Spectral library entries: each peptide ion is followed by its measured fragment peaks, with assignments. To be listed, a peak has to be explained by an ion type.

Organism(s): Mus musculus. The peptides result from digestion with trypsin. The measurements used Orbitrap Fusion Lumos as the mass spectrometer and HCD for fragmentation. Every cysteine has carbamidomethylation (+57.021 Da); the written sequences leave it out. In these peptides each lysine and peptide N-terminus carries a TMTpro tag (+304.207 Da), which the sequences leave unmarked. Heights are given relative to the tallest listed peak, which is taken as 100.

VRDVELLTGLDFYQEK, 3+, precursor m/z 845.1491
101.071:10 imm(Q)
120.081:43 imm(F)
136.076:58 imm(Y)
305.214:28 cleaved tag
345.708:13 y(3)-H2O++
451.320:90 y(1)+
452.267:12 b(5)++
508.807:24 b(6)++
580.363:45 y(2)+
615.870:14 b(8)++
616.376:18 b(8)++ isotope
644.384:26 b(9)++
691.398:25 y(3)-NH3+
708.421:34 y(3)+
749.430:13 b(11)-H2O++
758.440:66 b(11)++
758.939:100 b(11)++ isotope
839.475:11 prec-NH3+++
871.487:21 y(4)+
1018.547:12 y(5)+
1133.581:10 y(6)+
Estimated confidence: almost certain, 99%

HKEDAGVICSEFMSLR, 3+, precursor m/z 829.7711
120.081:88 imm(F)
175.119:100 y(1)+
305.215:100 cleaved tag
442.273:60 b(1)+
559.825:65 b(4)++
623.855:37 b(6)++
653.336:40 y(5)+
673.389:48 b(7)++
729.935:46 b(8)++
869.413:35 y(7)+
1023.527:37 y(15)++
1157.080:66 b(15)++
1369.663:74 y(12)+
1370.662:74 y(12)+ isotope
Estimated confidence: almost certain, 99%

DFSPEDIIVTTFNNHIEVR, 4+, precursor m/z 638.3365
120.081:11 imm(F)
175.119:14 y(1)+
183.113:4 VT-H2O internal
185.165:14 IV-CO internal
199.108:14 PE-CO internal
201.123:14 VT internal
213.160:10 IV internal
227.103:16 PE internal
229.118:7 DI internal
274.188:29 y(2)+
342.130:66 PED internal
342.204:7 DII internal
403.231:16 y(3)+
420.242:23 b(1)+
455.216:5 PEDI internal
514.768:17 y(8)++
516.316:15 y(4)+
556.286:9 y(9)-H2O++
565.293:17 y(9)++
567.311:33 b(2)+
607.304:9 y(10)-NH3++
615.815:23 y(10)++
626.347:13 a(3)+
636.331:22 b(3)-H2O+
654.342:100 b(3)+
665.352:11 y(11)++
665.854:12 y(11)++ isotope
767.418:14 y(6)+
864.436:8 y(7)-NH3+
880.441:6 b(5)+
881.460:18 y(7)+
995.465:75 b(6)+
1028.532:18 y(8)+
1108.551:11 b(7)+
1129.577:21 y(9)+
1230.624:29 y(10)+
1329.694:6 y(11)+
Estimated confidence: almost certain, 99%

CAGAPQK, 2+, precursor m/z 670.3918
226.119:2 PQ internal
305.215:14 cleaved tag
374.236:3 y(4)++
437.251:7 a(1)+
451.320:23 y(1)+
465.246:21 b(1)+
508.287:5 a(2)+
536.282:13 b(2)+
562.351:2 y(2)-NH3+
579.380:5 y(2)+
593.304:28 b(3)+
636.346:21 a(4)+
661.872:2 prec-NH3++
664.341:59 b(4)+
676.431:100 y(3)+
747.468:8 y(4)+
804.487:15 y(5)+
861.457:2 a(6)+
875.528:15 y(6)+
889.453:9 b(6)+
Estimated confidence: highly likely, 90%